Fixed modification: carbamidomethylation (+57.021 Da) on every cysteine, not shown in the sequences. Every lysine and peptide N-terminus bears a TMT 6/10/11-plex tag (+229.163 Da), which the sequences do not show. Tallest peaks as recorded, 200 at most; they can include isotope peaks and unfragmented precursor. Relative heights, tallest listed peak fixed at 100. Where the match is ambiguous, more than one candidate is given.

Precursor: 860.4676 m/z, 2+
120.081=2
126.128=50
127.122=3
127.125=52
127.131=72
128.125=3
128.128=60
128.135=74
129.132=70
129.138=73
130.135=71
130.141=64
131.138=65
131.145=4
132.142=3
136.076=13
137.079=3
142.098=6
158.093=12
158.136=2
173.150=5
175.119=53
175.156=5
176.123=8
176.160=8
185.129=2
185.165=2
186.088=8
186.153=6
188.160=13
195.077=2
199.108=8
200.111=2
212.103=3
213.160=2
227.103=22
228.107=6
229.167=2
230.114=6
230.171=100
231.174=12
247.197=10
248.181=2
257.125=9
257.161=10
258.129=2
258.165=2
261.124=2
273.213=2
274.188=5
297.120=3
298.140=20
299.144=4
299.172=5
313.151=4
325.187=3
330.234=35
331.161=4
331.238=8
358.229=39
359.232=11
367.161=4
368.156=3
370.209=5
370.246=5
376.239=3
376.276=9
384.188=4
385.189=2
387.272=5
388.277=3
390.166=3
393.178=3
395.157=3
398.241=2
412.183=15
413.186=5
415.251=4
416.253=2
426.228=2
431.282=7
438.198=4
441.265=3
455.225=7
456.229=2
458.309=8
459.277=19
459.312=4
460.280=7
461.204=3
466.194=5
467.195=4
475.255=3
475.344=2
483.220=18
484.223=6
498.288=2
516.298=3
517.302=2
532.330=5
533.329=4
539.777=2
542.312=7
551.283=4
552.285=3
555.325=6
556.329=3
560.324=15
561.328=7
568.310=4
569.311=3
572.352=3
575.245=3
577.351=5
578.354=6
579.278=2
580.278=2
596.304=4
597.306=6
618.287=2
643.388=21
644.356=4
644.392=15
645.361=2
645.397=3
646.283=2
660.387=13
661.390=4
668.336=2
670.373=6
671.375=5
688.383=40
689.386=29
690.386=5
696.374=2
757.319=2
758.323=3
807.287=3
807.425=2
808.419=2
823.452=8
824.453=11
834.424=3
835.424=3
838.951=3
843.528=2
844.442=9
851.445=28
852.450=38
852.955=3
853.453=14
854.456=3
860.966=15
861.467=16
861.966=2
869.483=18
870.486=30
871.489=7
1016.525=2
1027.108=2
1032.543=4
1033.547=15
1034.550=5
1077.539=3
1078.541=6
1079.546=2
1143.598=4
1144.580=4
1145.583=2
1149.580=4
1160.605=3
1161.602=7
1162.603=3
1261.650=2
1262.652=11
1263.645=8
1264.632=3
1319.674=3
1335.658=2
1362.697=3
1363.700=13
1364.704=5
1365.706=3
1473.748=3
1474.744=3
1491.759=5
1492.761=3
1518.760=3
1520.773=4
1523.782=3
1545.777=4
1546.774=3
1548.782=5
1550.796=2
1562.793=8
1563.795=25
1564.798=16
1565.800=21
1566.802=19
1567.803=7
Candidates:
1. QTTQYPEANALVR - 99%
Mods: only the fixed ones; Chemical formula: C72[13C]4H123N20[15N]O24; Precursor mass error: +3.0 ppm; Intensity explained: 74%; Bonds covered: 11 of 12; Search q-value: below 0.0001; Precursor neutral mass: 1718.921 Da
Matched peaks:
- 230.171: whole tag
- 128.135: reporter ion
- 129.138: reporter ion
- 127.131: reporter ion
- 130.135: reporter ion
- 129.132: reporter ion
- 131.138: reporter ion
- 130.141: reporter ion
- 128.128: reporter ion
- 175.119: y1
- 127.125: reporter ion
- 126.128: reporter ion
- 688.383: b4
- 358.229: b1
- 852.450: y8-NH3
- 330.234: a1
- 689.386: b4 isotope
- 851.445: b5
- 227.103: int(PE)
- 643.388: y6
- 298.140: int(PEA)
- 459.277: b2
- 869.483: y8
- 483.220: int(PEANA)
- 412.183: int(PEAN)
- 560.324: b3
- 644.392: y6 isotope
- 853.453: y8-NH3 isotope
- 136.076: imm Y
- 660.387: a4
- 231.174: whole tag isotope
- 158.093: y1-NH3
- 359.232: b1 isotope
- 257.161: y2-NH3
- 257.125: int(ANA)
- 331.238: a1 isotope
- 176.123: y1 isotope
- 823.452: a5
- 186.088: int(AN)
- 199.108: int(PE-CO)
- 458.309: y4
- 431.282: a2
- 460.280: b2 isotope
- 561.328: b3 isotope
- 542.312: b3-H2O
- 484.223: int(PEANA) isotope
- 228.107: int(PE) isotope
- 230.114: int(TQ)
- 670.373: b4-H2O
- 555.325: y5-NH3
- 387.272: y3
- 299.172: int(NAL)
- 413.186: int(PEAN) isotope
- 532.330: a3
- 274.188: y2
- 690.386: b4 2nd isotope
- 370.209: int(ANAL)
- 671.375: b4-H2O isotope
- 370.246: y3-NH3
- 313.151: int(TTQ-H2O)
- 596.304: int(PEANAL)
- 661.390: a4 isotope
- 299.144: int(PEA) isotope
- 131.145: reporter ion
- 1032.543: y9
- 533.329: a3 isotope
- 459.312: y4 isotope
- 331.161: int(TTQ)
- 834.424: b5-NH3
- 556.329: y5-NH3 isotope
- 128.125: reporter ion
- 835.424: b5-NH3 isotope
- 1362.697: y12
- 137.079: imm Y isotope
- 645.397: y6 2nd isotope
- 854.456: y8-NH3 2nd isotope
- 390.166: int(YPE)
- 1077.539: b7
- 461.204: int(YPEA)
- 441.265: b2-H2O
- 572.352: y5
- 388.277: y3 isotope
- 212.103: int(TQ-H2O)
- 393.178: int(TQY)
- 1160.605: y10
- 132.142: reporter ion isotope
- 127.122: reporter ion
- 258.129: int(ANA) isotope
- 258.165: y2-NH3 isotope
- 213.160: int(LV)
- 261.124: int(YP)
- 185.129: int(AL)
- 398.241: int(NALV)
- 1261.650: y11
- 185.165: int(LV-CO)
- 200.111: int(PE-CO) isotope

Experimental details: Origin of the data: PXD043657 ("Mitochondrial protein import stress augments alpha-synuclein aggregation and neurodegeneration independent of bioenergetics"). Biological source: Mus musculus. Sample details: material: spinal cord, Triton X-100 insoluble fraction; extract: 0.5% Triton X-100 insoluble fraction. The enzyme used for digestion was trypsin. Mass spectrometer: Orbitrap Fusion Lumos.